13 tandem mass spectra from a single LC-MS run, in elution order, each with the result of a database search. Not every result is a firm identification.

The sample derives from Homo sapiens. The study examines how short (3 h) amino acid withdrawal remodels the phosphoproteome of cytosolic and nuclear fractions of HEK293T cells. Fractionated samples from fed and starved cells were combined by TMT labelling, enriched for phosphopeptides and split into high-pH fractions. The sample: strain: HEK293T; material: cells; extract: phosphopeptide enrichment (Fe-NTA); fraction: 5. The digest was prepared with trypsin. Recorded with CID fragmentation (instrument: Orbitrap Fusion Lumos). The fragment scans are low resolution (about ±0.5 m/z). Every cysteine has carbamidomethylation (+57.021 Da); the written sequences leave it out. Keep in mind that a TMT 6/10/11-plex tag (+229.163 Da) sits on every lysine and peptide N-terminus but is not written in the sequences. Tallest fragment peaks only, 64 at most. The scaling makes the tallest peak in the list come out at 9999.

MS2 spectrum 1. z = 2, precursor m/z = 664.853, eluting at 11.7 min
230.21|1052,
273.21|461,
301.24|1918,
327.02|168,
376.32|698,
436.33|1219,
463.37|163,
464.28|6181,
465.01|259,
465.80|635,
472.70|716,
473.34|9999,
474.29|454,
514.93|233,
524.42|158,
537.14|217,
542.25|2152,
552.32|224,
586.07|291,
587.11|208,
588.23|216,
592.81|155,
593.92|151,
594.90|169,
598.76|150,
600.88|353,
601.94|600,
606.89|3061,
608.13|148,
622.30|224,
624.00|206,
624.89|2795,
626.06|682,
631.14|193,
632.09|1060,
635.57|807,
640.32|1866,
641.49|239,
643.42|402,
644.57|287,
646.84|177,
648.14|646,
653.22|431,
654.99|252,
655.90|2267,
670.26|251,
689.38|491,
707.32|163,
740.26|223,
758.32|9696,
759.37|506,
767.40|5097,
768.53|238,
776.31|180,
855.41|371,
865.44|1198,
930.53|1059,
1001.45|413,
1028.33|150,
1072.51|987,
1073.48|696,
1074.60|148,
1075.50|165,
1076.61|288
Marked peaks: y1 +K (376.32); y2 +P (473.34); y3 +S[Phospho] (640.32); y5 +PQ (865.44); y6^2+ +Y (514.93); b1 +A (301.24); b2 +Y (464.28); b4 +PQ (689.38); y3-H3PO4 (542.25); y3-H2O (622.30); y5-H3PO4 (767.40); y6-H3PO4 (930.53); y6-H3PO4^2+ (465.80); b5-H3PO4 (758.32); b6-H3PO4 (855.41); a1 (273.21); a2 (436.33); precursor-H2O^2+ (655.90); y2 iso1 (474.29); y3 iso1 (641.49); b5-H3PO4 iso1 (759.37)
Call: AYPQS[Phospho]PK (99%)
Mods: phosphorylation on S5
Matched intensity: 70%
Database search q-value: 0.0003
Protein match: MAP7 domain-containing protein 2 (MAP7D2, Q96T17)
Taxon: Homo sapiens
Measured neutral mass: 1327.691 Da
Order taken from the database: P3-Q4

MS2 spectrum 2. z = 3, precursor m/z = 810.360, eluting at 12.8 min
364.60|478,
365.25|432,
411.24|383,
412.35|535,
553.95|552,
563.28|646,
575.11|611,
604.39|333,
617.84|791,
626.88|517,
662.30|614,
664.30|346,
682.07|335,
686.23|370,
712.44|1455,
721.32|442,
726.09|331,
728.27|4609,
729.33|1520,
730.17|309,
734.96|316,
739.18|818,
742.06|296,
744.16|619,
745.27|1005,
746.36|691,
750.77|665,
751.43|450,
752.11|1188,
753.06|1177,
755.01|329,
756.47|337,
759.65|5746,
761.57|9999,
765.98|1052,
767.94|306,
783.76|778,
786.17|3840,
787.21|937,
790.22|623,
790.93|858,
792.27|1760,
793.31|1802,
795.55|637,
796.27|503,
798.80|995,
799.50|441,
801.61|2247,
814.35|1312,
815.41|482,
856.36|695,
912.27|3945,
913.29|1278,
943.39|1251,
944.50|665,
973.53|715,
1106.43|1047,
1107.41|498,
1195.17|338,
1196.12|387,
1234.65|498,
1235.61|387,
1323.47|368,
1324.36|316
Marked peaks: y3 +HVR (411.24); y6 +PGY (728.27); y6^2+ (364.60); y7 +Q (856.36); y8 +S (943.39); y9 +Y (1106.43); y11 +GA (1234.65); y14^2+ +PGE (759.65); y20^2+ (973.53); b8 (912.27); b13 (1323.47); b13^2+ (662.30); b8-H3PO4 (814.35); y6 iso1 (729.33); b8-H3PO4 iso1 (815.41); b8 iso1 (913.29); y8 iso1 (944.50); y9 iso1 (1107.41); y11 iso1 (1235.61); b13 iso1 (1324.36)
Call: SS[Phospho]AGGGGEPGEGAYSQPGYHVR (60%); S[Phospho]SAGGGGEPGEGAYSQPGYHVR (40%)
The site of the modification is ambiguous.
Protein match: Ankyrin repeat domain-containing protein 26 (ANKRD26, Q9UPS8)
Taxon: Homo sapiens
Measured neutral mass: 2428.058 Da

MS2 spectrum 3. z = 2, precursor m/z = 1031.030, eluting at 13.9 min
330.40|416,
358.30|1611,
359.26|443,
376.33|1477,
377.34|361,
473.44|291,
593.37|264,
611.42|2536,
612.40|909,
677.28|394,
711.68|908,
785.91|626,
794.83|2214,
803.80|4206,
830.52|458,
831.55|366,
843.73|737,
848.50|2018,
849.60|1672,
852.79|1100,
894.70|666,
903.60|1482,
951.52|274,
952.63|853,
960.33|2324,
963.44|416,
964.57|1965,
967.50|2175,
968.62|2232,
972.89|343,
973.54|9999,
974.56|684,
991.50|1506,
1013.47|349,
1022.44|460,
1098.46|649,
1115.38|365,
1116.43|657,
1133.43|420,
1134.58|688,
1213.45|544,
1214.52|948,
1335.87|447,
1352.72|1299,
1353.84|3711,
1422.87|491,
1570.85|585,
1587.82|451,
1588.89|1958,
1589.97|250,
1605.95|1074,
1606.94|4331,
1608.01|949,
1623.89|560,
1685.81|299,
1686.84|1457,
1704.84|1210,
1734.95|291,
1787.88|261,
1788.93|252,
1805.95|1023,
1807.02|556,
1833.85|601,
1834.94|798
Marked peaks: y1 +K (376.33); y3 +KD (848.50); y4 +D (963.44); y7 +PYE (1352.72); y9 +SS[Phospho] (1606.94); y10^2+ +P (852.79); b1 +Q (358.30); b7 (1098.46); b8 +D (1213.45); b9 +K (1570.85); y2-H2O (473.44); y3-H2O (830.52); y7-NH3 (1335.87); y8-H3PO4^2+ (711.68); y9-H2O (1588.89); y10-H3PO4 (1605.95); y10-NH3 (1686.84); b4-H3PO4 (611.42); b6-H2O (951.52); b6-NH3 (952.63); b8-H3PO4 (1115.38); b10-H3PO4 (1587.82); a1 (330.40); b10-H3PO4^2+ or y9-H2O^2+ (794.83); y9^2+ or y10-H3PO4^2+ (803.80); y1 iso1 (377.34); b4-H3PO4 iso1 (612.40); y9-H2O iso1 (1589.97); y9 iso1 (1608.01)
Call: QPSS[Phospho]PYEDKDK (90%); QPS[Phospho]SPYEDKDK (5%)
The site of the modification is ambiguous.
Mods: phosphorylation on S4
Matched intensity: 45%
Protein match: Serine/arginine repetitive matrix protein 2 (SRRM2, Q9UQ35)
Taxon: Homo sapiens
Measured neutral mass: 2060.045 Da
Order taken from the database: S3-S4, P5-E7

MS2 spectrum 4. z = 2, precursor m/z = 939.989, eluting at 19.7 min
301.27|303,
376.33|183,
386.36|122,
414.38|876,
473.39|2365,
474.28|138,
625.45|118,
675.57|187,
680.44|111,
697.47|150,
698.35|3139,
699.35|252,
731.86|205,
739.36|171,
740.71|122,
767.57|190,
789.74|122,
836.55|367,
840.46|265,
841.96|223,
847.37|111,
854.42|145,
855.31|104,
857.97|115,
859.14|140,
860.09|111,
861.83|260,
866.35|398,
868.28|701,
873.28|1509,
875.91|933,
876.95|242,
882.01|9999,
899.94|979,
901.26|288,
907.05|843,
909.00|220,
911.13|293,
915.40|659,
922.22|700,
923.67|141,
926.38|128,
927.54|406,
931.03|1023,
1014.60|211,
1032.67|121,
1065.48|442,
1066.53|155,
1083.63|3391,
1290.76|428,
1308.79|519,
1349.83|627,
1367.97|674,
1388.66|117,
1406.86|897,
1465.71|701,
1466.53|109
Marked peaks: y1 +K (376.33); y2 +P (473.39); y4 +PQ (698.35); y11 (1465.71); b1 +A (301.27); b2 +L (414.38); b4 +PN (625.45); b6 +NT (840.46); b7 +S (927.54); b8 +S (1014.60); b11 +S[Phospho]PQ (1406.86); y5-H3PO4 (767.57); b9-H3PO4 (1083.63); b11-H3PO4 (1308.79); b11-H2O (1388.66); a2 (386.36); precursor-H2O^2+ (931.03); y2 iso1 (474.28); y4 iso1 (699.35); y11 iso1 (1466.53)
Call: ALPNNTSSS[Phospho]PQPK (99%)
Mods: phosphorylation on S9
Matched intensity: 40%
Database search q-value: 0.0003
Protein match: Cellular tumor antigen p53 (TP53, P04637)
Taxon: Homo sapiens
Measured neutral mass: 1877.963 Da
Order taken from the database: P3-N4, N5-T6, P10-Q11

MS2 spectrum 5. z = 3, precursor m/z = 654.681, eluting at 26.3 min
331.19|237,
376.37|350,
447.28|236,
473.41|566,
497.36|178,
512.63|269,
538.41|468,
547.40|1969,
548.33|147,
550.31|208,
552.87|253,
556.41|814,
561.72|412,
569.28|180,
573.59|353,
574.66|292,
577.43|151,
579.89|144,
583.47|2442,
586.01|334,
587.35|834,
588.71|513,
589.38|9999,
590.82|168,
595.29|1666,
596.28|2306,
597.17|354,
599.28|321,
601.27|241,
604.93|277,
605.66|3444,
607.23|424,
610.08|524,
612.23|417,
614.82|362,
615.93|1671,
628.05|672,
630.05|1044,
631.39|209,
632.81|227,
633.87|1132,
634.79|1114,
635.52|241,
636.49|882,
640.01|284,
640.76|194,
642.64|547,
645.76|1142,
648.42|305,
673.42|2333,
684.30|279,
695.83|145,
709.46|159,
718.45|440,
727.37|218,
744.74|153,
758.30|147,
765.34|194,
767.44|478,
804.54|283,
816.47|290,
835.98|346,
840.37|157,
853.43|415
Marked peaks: y1 +K (376.37); y2 +A (447.28); y4 +PE (673.42); y10^2+ (816.47); b1 +T (331.19); b3 +PS[Phospho] (595.29); b7^2+ (645.76); b7-H2O^2+ (636.49); b4-H3PO4 or b7-H3PO4^2+ (596.28)
Call: TPS[Phospho]VAKS[Phospho]PEAK (65%); T[Phospho]PSVAKS[Phospho]PEAK (35%)
The site of the modification is ambiguous.
Protein match: Ena/VASP-like protein (EVL, Q9UI08)
Taxon: Homo sapiens
Measured neutral mass: 1961.021 Da

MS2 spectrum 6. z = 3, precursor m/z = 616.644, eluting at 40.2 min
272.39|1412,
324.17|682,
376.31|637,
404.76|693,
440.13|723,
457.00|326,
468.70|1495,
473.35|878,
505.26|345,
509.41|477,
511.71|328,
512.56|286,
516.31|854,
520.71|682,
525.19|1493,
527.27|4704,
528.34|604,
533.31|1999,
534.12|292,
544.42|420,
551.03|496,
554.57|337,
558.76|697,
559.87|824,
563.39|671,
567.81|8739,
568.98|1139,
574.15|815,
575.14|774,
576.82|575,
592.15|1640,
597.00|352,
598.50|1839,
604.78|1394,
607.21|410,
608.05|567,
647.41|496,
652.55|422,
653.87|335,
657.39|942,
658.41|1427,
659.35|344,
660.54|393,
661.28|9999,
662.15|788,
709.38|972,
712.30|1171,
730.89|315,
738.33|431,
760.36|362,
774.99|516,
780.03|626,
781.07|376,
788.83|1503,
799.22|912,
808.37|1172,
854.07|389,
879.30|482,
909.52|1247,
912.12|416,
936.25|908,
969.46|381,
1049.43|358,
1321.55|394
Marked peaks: y2 +PR (272.39); y5 +PGT (527.27); y6 +A (598.50); y7 +N (712.30); y8 +S (799.22); y9^2+ +L (457.00); y10 +G (969.46); y11^2+ +A (520.71); b5 (709.38); b6 +V (808.37); b7 +A (879.30); b8 +G (936.25); b8^2+ (468.70); b9 +L (1049.43); b9^2+ (525.19); b12 +SNA (1321.55); b12^2+ (661.28); b14^2+ +PG (738.33); b9-H2O^2+ (516.31); b10-H2O^2+ (559.87); b11-H3PO4^2+ (576.82); b15^2+ or b16-H3PO4^2+ (788.83); y5 iso1 (528.34)
Call: SS[Phospho]PGAVAGLSNAPGTPR (90%); S[Phospho]SPGAVAGLSNAPGTPR (10%)
The site of the modification is ambiguous.
Mods: phosphorylation on S2
Matched intensity: 49%
Protein match: Single-stranded DNA-binding protein 4 (SSBP4, Q9BWG4)
Taxon: Homo sapiens
Measured neutral mass: 1846.910 Da
Order taken from the database: S1-A5, P13-G14, P16-R17

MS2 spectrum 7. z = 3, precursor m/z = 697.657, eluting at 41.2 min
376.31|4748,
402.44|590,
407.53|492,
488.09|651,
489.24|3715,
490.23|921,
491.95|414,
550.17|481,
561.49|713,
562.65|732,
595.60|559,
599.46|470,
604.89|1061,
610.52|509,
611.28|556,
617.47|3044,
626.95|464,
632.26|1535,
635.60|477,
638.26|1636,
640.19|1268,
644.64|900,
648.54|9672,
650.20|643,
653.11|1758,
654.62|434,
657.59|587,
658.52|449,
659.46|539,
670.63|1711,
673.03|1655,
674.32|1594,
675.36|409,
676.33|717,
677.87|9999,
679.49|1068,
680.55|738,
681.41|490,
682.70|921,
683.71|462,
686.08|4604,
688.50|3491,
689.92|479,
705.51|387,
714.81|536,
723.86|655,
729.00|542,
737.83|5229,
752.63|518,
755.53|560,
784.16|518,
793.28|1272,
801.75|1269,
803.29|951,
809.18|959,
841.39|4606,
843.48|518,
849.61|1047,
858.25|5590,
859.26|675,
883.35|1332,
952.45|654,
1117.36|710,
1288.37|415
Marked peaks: y1 +K (376.31); y2 +I (489.24); y3 +Q (617.47); y4 +W (803.29); y7^2+ +M[Oxidation]GN (561.49); y8^2+ +S (604.89); b3 +S[Phospho]NE (640.19); b5 +DQ (883.35); b7 +SM[Oxidation] (1117.36); b9 +GN (1288.37); b9^2+ (644.64); b10^2+ +W (737.83); b11^2+ +Q (801.75); b12^2+ +I (858.25); y3-H2O (599.46); b12-H3PO4^2+ (809.18); b12-H2O^2+ (849.61); b11-H2O^2+ or b11-NH3^2+ (793.28); y2 iso1 (490.23)
Call: S[Phospho]NEDQSM[Oxidation]GNWQIK (99%)
Mods: phosphorylation on S1 and oxidation on M7
Matched intensity: 37%
Protein match: Prelamin-A/C (LMNA, P02545)
Taxon: Homo sapiens
Measured neutral mass: 2089.949 Da
Order taken from the database: S1-E3, D4-Q5, G8-N9

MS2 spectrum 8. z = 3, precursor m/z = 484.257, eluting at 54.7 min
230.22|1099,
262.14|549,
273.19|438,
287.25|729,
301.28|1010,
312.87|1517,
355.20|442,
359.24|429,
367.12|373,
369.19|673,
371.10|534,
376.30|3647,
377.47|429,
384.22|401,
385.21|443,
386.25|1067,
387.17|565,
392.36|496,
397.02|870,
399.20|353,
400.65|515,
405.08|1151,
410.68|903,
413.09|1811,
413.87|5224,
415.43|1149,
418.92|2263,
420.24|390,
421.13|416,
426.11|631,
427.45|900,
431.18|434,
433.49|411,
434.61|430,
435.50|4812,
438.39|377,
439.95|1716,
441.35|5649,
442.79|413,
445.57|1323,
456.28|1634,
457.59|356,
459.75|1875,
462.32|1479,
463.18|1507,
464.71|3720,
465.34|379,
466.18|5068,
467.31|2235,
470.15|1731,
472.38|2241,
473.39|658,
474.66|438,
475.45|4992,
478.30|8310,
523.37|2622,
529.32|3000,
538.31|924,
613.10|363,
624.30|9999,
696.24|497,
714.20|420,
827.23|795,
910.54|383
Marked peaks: y1 +K (376.30); y2 +F (523.37); y3 +T (624.30); y3^2+ (312.87); b1 +S[Phospho] (397.02); b4 +SET (714.20); b6^2+ +LT (464.71); b7^2+ +F (538.31); y1-NH3 (359.24); b2-H3PO4 (386.25); b2-H2O (466.18); b7-H2O^2+ (529.32); precursor-H2O^3+ (478.30); y1 iso1 (377.47)
Call: S[Phospho]SETLTFK (50%); SS[Phospho]ETLTFK (35%); SSET[Phospho]LTFK (15%)
The site of the modification is ambiguous.
Protein match: DNA methyltransferase 1-associated protein 1 (DMAP1, Q9NPF5)
Taxon: Homo sapiens
Measured neutral mass: 1449.749 Da

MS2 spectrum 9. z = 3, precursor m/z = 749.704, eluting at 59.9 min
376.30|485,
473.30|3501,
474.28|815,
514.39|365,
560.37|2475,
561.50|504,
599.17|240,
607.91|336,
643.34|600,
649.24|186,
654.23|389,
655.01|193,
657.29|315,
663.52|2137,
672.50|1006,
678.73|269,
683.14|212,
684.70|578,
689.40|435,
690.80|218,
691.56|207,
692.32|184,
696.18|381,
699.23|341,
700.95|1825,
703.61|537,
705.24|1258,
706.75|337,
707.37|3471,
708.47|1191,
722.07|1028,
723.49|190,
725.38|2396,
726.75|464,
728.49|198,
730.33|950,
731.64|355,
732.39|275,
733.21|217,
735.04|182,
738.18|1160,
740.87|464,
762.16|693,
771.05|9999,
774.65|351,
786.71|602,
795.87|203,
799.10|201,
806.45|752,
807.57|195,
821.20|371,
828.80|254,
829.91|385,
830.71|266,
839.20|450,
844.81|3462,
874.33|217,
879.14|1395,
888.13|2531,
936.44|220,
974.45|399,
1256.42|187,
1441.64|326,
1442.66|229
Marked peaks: y1 +K (376.30); y2 +P (473.30); y3 +S (560.37); y4 +F (707.37); y5 +V (806.45); b3 +GNI (514.39); b4 +E (643.34); b9 (1256.42); b10^2+ +G (657.29); b11 +Q (1441.64); b12^2+ +V (771.05); b13^2+ +F (844.81); b14^2+ +S (888.13); b15^2+ +P (936.44); y4-H2O (689.40); b11-H3PO4^2+ (672.50); b12-H3PO4^2+ (722.07); b14-H2O^2+ (879.14); y2 iso1 (474.28); y3 iso1 (561.50); y4 iso1 (708.47); y5 iso1 (807.57)
Call: GNIETTS[Phospho]EDGQVFSPK (60%); GNIET[Phospho]TSEDGQVFSPK (20%); GNIETT[Phospho]SEDGQVFSPK (20%)
The site of the modification is ambiguous.
Protein match: Zinc finger CCCH domain-containing protein 13 (ZC3H13, Q5T200)
Taxon: Homo sapiens
Measured neutral mass: 2246.090 Da

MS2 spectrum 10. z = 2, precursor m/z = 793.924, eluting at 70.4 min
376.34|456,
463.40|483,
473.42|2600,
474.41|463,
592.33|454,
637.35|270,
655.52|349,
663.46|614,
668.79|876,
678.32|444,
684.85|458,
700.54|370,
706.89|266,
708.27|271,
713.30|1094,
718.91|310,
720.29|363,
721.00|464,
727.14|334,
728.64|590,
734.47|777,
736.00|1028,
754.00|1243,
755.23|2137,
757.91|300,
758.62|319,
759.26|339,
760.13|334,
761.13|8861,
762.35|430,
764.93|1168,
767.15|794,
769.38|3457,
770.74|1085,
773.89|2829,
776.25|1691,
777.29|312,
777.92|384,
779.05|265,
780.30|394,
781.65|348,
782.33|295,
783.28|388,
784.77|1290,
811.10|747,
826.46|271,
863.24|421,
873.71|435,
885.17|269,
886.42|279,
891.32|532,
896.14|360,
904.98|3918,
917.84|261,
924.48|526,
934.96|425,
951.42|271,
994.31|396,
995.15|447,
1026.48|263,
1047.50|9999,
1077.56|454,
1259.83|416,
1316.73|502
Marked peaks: y1 +K (376.34); y2 +S (463.40); y3 +E (592.33); y4 +A (663.46); y5 +L (776.25); y6 +D (891.32); y8 +SV (1077.56); b6 (924.48); b4-H2O (678.32); b5-H3PO4 (713.30); b6-H3PO4 (826.46); b8-H3PO4 (1026.48); precursor-H2O^2+ (784.77); y5 iso1 (777.29)
Call: S[Phospho]ISVDLAESK (85%); SIS[Phospho]VDLAESK (5%)
The site of the modification is ambiguous.
Mods: phosphorylation on S1
Matched intensity: 14%
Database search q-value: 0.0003
Protein match: Kinetochore-associated protein DSN1 homolog (DSN1, Q9H410)
Taxon: Homo sapiens
Measured neutral mass: 1585.833 Da
Order taken from the database: S1-I2, S3-V4

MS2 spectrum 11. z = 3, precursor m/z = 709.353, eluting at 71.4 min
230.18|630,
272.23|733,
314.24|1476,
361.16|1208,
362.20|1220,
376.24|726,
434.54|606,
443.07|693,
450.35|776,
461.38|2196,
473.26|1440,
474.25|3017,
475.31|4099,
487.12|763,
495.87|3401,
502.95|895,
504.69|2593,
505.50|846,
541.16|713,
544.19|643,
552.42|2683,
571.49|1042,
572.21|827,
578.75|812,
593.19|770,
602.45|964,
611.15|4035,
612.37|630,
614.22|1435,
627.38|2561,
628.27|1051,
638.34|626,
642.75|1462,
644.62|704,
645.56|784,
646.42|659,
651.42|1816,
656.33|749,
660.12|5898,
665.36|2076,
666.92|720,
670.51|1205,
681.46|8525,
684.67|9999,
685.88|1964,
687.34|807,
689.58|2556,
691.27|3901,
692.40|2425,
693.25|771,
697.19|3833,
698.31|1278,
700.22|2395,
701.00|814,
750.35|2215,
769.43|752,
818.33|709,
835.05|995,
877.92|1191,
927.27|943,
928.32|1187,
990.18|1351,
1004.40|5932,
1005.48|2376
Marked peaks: y1 +K (376.24); y2 +P (473.26); y4 +PG (627.38); y5 +G (684.67); b6 (928.32); b8^2+ +LD (578.75); b9^2+ +A (614.22); b15-H2O^2+ (818.33); b13^2+ or b14-H3PO4^2+ (750.35); y4 iso1 (628.27)
Call: FTS[Phospho]PADLDASGAGPGPK (75%); FT[Phospho]SPADLDASGAGPGPK (15%)
The site of the modification is ambiguous.
Protein match: Guanine nucleotide exchange factor VAV2 (VAV2, P52735)
Taxon: Homo sapiens
Measured neutral mass: 2125.037 Da

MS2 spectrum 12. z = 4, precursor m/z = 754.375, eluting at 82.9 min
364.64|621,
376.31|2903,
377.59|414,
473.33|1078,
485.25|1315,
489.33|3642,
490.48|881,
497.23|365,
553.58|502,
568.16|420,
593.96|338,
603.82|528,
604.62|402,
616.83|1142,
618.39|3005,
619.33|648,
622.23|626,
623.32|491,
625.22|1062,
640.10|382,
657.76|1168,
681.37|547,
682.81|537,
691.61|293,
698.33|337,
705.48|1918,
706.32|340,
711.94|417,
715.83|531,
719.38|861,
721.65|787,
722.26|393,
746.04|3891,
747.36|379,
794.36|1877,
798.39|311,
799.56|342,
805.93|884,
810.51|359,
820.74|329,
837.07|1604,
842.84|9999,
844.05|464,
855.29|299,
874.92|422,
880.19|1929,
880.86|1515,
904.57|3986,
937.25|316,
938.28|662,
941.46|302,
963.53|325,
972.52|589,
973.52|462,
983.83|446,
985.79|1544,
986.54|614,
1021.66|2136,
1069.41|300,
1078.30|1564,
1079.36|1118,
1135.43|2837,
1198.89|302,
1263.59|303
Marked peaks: y1 +K (376.31); y2 +L (489.33); y3 +E (618.39); b14^2+ (904.57); b15^2+ +Y (985.79); b16^2+ +A (1021.66); b17^2+ +N (1078.30); b18^2+ +L (1135.43); b20^2+ +QE (1263.59); y12-H3PO4^2+ (794.36); b3-H3PO4 (485.25); b15-H3PO4^2+ (937.25); b16-H3PO4^2+ (972.52); b9^2+ or b10-H3PO4^2+ (616.83); y2 iso1 (490.48); y3 iso1 (619.33)
Call: ATT[Phospho]PPNQGRPDS[Phospho]PVYANLQELK (75%); AT[Phospho]TPPNQGRPDS[Phospho]PVYANLQELK (20%)
The site of the modification is ambiguous.
Protein match: Rho GTPase-activating protein 12 (ARHGAP12, Q8IWW6)
Taxon: Homo sapiens
Measured neutral mass: 3013.471 Da

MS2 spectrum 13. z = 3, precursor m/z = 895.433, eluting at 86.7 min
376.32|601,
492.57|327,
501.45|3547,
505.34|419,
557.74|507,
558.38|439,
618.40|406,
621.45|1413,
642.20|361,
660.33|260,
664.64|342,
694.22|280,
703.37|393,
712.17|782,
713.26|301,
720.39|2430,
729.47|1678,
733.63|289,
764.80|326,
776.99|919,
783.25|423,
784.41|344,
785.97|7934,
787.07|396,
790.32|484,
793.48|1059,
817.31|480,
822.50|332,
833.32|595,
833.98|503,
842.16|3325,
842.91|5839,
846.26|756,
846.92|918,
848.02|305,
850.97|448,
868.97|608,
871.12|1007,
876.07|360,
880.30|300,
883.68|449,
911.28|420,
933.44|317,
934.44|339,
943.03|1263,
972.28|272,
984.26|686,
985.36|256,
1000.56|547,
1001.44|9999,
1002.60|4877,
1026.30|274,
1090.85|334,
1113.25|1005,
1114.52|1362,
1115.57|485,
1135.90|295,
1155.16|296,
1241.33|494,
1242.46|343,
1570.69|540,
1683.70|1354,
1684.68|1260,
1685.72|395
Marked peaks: y1 +K (376.32); y2 +E (505.34); y3 +L (618.40); y5 +GD (790.32); y7 +PN (1001.44); y7^2+ (501.45); y8 +L (1114.52); y8^2+ (557.74); b4 (712.17); b5 +A (783.25); b6 +Q (911.28); b7 +D (1026.30); b8 +S (1113.25); b10 +GA (1241.33); b10^2+ (621.45); b11^2+ +S (664.64); b12^2+ +E (729.47); b13 +L (1570.69); b13^2+ (785.97); b14 +L (1683.70); b20^2+ (1155.16); b4-H2O (694.22); b12-H2O^2+ (720.39); b13-H2O^2+ (776.99); b14-H3PO4^2+ (793.48); b14-H2O^2+ (833.32); b14^2+ or b15-H3PO4^2+ (842.16); y7 iso1 (1002.60); y8 iso1 (1115.57); b10 iso1 (1242.46); b14 iso1 (1684.68)
Call: S[Phospho]PSMAQDSGASELLPNGDLEK (75%); SPS[Phospho]MAQDSGASELLPNGDLEK (20%)
The site of the modification is ambiguous.
Protein match: DNA (cytosine-5)-methyltransferase 3A (DNMT3A, Q9Y6K1)
Taxon: Homo sapiens
Measured neutral mass: 2683.277 Da